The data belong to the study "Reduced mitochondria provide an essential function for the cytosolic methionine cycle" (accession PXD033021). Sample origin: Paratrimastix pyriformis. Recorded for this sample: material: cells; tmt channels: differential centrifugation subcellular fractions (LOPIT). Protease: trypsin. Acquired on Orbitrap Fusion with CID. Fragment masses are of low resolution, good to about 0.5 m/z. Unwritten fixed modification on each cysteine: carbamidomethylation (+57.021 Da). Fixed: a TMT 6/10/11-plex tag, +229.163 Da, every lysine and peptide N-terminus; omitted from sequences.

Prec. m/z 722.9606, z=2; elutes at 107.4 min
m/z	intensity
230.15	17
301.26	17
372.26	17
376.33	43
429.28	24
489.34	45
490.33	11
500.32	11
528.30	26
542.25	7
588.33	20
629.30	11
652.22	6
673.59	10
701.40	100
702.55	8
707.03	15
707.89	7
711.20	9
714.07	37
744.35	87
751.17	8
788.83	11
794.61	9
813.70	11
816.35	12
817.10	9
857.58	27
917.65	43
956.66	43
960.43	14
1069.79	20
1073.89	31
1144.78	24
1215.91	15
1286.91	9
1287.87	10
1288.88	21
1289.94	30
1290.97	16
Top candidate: AAGVTDLVLK (very high, 99%)
Modified residues: only the fixed ones
Chemical formula: C60[13C]8H119N13[15N]2O18
Monoisotopic mass: 1443.9067 Da
Precursor error: -0.0 ppm
Protein's organism: Paratrimastix pyriformis
Residues the ladder does not order: none
Fragment annotation:
230.15	17	n/a
301.26	17	b1+
372.26	17	b2+
376.33	43	y1+
429.28	24	b3+
489.34	45	y2+
490.33	11	y2+ isotope
500.32	11	a4+
528.30	26	b4+
542.25	7	n/a
588.33	20	y3+
629.30	11	b5+
652.22	6	n/a
673.59	10	n/a
701.40	100	y4+
702.55	8	y4+ isotope
707.03	15	n/a
707.89	7	n/a
711.20	9	n/a
714.07	37	prec-H2O++
744.35	87	b6+
751.17	8	n/a
788.83	11	n/a
794.61	9	n/a
813.70	11	n/a
816.35	12	y5+
817.10	9	n/a
857.58	27	b7+
917.65	43	y6+
956.66	43	b8+
960.43	14	n/a
1069.79	20	b9+
1073.89	31	y8+
1144.78	24	y9+
1215.91	15	n/a
1286.91	9	n/a
1287.87	10	n/a
1288.88	21	n/a
1289.94	30	n/a
1290.97	16	n/a